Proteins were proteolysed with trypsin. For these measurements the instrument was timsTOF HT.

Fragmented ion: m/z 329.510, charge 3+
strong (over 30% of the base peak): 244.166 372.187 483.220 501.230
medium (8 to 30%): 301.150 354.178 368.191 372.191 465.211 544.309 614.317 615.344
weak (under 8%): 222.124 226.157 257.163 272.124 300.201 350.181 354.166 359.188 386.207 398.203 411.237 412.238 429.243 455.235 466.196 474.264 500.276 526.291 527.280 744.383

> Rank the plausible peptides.
EIEAGKDPK
Match confidence: very high
Other contenders: none

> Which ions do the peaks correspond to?
226.157 (y2-H2O), 244.166 (y2), 301.150 (int(GKD)), 354.166 (b3-H2O), 359.188 (y3), 372.187 (b7++), 398.203 (int(GKDP)), 429.243 (y8++), 526.291 (y5-H2O), 527.280 (y5-NH3), 544.309 (y5), 615.344 (y6), 744.383 (y7)

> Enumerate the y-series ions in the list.
y2, y3, y5, y6, y7 and y8.

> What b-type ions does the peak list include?
b7.